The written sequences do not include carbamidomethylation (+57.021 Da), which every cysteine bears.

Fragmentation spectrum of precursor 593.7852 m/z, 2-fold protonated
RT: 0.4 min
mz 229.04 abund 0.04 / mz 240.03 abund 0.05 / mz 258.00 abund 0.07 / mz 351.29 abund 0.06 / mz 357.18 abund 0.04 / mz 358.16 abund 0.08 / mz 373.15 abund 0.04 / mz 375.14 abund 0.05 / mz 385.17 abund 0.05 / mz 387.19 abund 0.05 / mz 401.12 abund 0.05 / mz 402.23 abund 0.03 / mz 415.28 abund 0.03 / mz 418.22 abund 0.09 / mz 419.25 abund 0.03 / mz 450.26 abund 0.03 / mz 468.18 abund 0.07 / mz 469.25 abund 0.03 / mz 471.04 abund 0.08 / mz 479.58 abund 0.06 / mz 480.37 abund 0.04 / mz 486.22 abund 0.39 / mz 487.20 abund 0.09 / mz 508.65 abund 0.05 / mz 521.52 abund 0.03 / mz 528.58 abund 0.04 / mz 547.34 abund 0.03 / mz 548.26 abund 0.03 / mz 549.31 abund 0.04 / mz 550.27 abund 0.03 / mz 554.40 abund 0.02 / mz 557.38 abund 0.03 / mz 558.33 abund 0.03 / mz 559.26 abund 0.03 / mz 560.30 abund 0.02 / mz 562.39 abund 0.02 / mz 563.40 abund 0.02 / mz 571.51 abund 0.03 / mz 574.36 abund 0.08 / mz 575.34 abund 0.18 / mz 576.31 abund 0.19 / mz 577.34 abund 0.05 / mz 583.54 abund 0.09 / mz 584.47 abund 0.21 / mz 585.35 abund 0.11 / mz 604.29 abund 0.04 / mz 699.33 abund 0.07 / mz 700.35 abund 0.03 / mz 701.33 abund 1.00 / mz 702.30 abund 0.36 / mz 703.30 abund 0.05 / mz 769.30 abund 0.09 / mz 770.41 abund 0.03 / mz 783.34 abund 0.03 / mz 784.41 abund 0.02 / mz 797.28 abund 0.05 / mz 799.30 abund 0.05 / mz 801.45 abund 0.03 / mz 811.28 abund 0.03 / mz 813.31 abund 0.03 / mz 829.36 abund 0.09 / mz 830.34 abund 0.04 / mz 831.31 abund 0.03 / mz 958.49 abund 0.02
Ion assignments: 701.33 -> y7, 486.22 -> b4, 702.30 -> y7 isotope, 584.47 -> precursor-18(2+), 418.22 -> y4, 829.36 -> y8, 487.20 -> b4 isotope, 769.30 -> b7, 358.16 -> b3, 468.18 -> b4-18, 830.34 -> y8 isotope, 604.29 -> y6, 547.34 -> y5, 770.41 -> b7 isotope, 419.25 -> y4 isotope, 958.49 -> y9
What it could be: {"LDEQPGETAAR": "99%"}
Mods: none; Chemical formula: C48H79N15O20; Calculated mass: 1185.5626 Da; Precursor error: -5.7 ppm; Matched intensity: 53%; Bonds covered: 6 of 10; Order taken from the database: L1-D2, T8-R11

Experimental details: The protease used was trypsin. Instrument | LTQ Orbitrap Velos. Fragment m/z values are accurate only to about 0.5.